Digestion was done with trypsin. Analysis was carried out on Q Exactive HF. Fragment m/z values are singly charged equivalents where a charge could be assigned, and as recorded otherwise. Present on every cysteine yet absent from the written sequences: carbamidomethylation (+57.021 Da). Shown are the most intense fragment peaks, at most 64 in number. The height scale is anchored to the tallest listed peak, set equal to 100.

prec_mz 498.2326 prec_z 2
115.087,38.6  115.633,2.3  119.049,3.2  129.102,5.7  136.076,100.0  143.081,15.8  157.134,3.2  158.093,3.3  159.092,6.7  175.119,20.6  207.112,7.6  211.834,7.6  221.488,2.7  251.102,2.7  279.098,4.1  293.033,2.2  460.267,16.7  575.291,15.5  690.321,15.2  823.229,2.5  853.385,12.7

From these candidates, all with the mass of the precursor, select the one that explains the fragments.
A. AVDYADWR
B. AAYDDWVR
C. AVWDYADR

Best fit: B
The matched b and y ions number 1 for A, 6 for B and 1 for C.

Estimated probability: 99%
Interpreted peaks:
m/z 115.087: a2
m/z 136.076: immonium Y
m/z 143.081: b2
m/z 158.093: y1-NH3
m/z 159.092: immonium W
m/z 175.119: y1
m/z 251.102: int. YD-CO
m/z 279.098: int. YD
m/z 460.267: y3
m/z 575.291: y4
m/z 690.321: y5
m/z 853.385: y6